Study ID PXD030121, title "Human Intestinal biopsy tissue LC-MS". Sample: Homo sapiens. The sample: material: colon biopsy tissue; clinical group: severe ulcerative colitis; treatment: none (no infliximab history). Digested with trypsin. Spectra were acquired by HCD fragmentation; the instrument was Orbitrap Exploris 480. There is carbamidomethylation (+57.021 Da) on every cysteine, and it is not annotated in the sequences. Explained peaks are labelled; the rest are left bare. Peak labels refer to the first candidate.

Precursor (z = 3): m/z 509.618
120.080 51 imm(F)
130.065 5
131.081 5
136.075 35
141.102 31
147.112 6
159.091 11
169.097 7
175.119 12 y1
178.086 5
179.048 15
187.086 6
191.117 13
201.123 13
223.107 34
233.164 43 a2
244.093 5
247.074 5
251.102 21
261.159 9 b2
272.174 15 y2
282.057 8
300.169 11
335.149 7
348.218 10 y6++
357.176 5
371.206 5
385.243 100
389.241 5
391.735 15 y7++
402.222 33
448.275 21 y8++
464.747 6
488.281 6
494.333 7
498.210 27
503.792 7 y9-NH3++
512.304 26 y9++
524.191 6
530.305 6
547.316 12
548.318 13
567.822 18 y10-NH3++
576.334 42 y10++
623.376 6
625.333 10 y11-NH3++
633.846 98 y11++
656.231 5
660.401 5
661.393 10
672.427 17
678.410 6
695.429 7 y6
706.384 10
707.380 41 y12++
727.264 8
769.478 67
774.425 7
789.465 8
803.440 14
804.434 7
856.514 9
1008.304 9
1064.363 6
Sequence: LFDQQLSPGLRPR
Probability: 99%
PTMs: none
Elemental formula: C68H111N21O19
Monoisotopic mass: 1525.8365 Da
Explained intensity: 39%
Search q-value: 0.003
Source protein: Phosphatidylinositol 3,4,5-trisphosphate 5-phosphatase 1 (INPP5D, Q92835)
Protein positions: 237-249
Neutral mass: 1525.832 Da